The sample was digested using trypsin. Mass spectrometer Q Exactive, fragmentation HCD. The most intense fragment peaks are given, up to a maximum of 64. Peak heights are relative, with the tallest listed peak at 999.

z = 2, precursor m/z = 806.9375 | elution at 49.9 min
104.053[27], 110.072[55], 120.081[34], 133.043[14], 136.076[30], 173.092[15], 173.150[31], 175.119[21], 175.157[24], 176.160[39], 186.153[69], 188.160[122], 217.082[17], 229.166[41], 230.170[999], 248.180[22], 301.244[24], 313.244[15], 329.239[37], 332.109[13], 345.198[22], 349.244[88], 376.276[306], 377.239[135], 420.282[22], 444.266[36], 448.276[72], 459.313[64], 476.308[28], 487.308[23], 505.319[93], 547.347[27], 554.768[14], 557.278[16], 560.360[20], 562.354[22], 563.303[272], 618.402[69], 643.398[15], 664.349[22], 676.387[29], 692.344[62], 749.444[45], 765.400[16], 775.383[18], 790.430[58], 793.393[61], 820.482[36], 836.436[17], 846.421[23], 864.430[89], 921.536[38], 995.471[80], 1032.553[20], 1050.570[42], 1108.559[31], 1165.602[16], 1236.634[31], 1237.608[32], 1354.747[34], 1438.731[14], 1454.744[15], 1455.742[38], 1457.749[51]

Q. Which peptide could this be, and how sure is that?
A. [TMT6plex]-FADETAMLEK[TMT6plex]
Reliability: high, 99%
Competing matches: n/a

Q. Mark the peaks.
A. 230.170 cleaved tag, 376.276 y1, 563.303 b3, 377.239 b1, 505.319 y2, 864.430 b6, 349.244 a1, 995.471 b7, 448.276 b2, 618.402 y3, 692.344 b4, 793.393 b5, 749.444 y4, 1050.570 y7, 921.536 y6, 820.482 y5, 120.081 imm F, 1237.608 b9, 1108.559 b8, 1236.634 y9, 104.053 imm M, 487.308 y2-18, 846.421 b6-18, 420.282 a2, 664.349 a4, 1032.553 y7-18, 775.383 b5-18, 836.436 a6, 1165.602 y8, 765.400 a5, 173.092 internal TA